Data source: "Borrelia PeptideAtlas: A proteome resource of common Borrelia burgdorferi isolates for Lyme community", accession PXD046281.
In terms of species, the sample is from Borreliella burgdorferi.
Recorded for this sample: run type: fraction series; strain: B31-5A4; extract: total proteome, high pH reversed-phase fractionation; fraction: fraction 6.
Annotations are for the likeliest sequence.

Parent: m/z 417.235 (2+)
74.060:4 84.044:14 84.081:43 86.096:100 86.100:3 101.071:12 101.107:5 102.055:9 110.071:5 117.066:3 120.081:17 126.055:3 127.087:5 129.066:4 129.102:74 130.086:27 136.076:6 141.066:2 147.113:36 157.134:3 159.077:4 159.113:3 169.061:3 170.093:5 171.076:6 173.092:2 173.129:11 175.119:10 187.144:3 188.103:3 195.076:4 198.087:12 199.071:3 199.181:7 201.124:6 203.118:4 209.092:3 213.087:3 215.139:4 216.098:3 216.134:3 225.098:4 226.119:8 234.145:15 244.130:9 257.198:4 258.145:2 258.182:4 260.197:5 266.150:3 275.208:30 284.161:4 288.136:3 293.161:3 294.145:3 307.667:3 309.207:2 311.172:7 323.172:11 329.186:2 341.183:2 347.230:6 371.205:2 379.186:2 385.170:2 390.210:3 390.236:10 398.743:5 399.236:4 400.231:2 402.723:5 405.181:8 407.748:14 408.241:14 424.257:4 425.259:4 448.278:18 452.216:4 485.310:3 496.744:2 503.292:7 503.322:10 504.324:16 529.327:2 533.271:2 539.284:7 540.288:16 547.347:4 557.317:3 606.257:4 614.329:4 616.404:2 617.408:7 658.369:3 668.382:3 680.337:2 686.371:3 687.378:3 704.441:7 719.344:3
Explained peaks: nothing assigned
Interpretation: unassigned
Measured neutral mass: 832.455 Da